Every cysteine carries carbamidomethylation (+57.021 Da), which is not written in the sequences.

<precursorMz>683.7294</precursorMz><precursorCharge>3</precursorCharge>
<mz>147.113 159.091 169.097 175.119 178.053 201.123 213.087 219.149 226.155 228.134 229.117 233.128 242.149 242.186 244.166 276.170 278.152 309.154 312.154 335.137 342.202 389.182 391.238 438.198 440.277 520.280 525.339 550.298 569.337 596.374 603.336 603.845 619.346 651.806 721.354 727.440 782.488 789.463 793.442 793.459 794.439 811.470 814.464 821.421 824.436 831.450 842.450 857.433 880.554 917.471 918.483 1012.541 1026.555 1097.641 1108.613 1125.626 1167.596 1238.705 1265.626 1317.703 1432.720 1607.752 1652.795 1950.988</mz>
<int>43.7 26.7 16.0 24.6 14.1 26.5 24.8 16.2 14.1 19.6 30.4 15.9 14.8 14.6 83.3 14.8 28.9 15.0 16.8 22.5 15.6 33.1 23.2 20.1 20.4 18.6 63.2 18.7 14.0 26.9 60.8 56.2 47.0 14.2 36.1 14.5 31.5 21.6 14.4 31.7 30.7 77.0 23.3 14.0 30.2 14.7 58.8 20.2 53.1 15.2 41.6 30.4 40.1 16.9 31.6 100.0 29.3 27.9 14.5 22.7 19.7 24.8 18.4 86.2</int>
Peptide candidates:
#1 LKIGPFASPDVIQSAPALPK (prob. 99%)
Modified residues: none; Theoretical neutral mass: 2048.1670 Da; Error: -0.3 ppm; Share of listed intensity explained: 36%; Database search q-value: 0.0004; Source protein: acetate--CoA ligase (NEMVEDRAFT_v1g184779, A7S2B4); Protein's organism: Nematostella vectensis
Peak annotations: 147.113 [y1], 226.155 [y2-H2O], 242.186 [b2], 244.166 [y2], 312.154 [PDV internal], 342.202 [y7++], 525.339 [y5], 596.374 [y6], 603.336 [y18+++], 727.440 [b7], 793.459 [y8-H2O], 794.439 [y8-NH3], 811.470 [y8], 1026.555 [b10], 1108.613 [b11-NH3], 1125.626 [b11], 1238.705 [b12]

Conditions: Material from Nematostella vectensis was analysed. Digestion was done with trypsin. The mass spectrometer was Q Exactive. Processing: isotope clusters collapsed and converted to charge 1; other peaks left as measured.